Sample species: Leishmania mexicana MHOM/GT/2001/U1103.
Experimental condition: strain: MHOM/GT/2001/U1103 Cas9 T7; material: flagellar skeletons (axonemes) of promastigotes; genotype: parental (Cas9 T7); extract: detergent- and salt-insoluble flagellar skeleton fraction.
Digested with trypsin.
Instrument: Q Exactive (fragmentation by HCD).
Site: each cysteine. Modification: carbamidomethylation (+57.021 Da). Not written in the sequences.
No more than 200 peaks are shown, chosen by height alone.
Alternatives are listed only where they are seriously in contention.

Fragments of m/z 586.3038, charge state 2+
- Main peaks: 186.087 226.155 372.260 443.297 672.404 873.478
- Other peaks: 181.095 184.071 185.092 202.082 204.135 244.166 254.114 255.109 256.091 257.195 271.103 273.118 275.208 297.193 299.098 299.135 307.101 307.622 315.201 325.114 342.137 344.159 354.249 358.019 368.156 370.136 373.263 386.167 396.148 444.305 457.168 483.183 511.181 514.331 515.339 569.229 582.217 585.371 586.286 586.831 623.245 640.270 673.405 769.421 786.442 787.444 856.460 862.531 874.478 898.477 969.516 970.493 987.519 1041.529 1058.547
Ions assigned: y_2 +KK 275.21, y_3 +P 372.26, y_4 +A 443.30, y_5 +A 514.33, y_7 +SA 672.40, y_8 +N 786.44, y_9 +S 873.48, y_10 +N 987.52, y_11 +A 1058.55, b_2 +(+42.01)-AA 185.09, b_3 +N 299.14, b_4 +S 386.17, y_2-H2O 257.20, y_3-H2O 354.25, y_8-NH3 769.42, y_9-NH3 856.46, y_10-H2O 969.52, y_10-NH3 970.49, y_11-NH3 1041.53, b_4-H2O 368.16, b_5-NH3 483.18, b_6-H2O 569.23, b_7-H2O 640.27, int NS-H2O 184.07, int AN 186.09, int NS 202.08, int PK 226.16, int ANS-H2O 255.11, int ANS 273.12, int APK 297.19, int NSAA 344.16, y_3+i 373.26, y_4+i 444.31, y_5+i 515.34, y_7+i 673.41, y_8+i 787.44, y_9+i 874.48
Candidate sequences: {"(+42.01)-AANSNSAAAPKK": "90%"}
PTMs: acetylation on the N-terminus
Precursor mass error: -5.3 ppm
Share of listed intensity explained: 85%
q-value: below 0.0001
Source protein: ADP/ATP translocase (LMXM_19_0200, E9ARX1)
Protein positions: 2-13
Taxon: Leishmania mexicana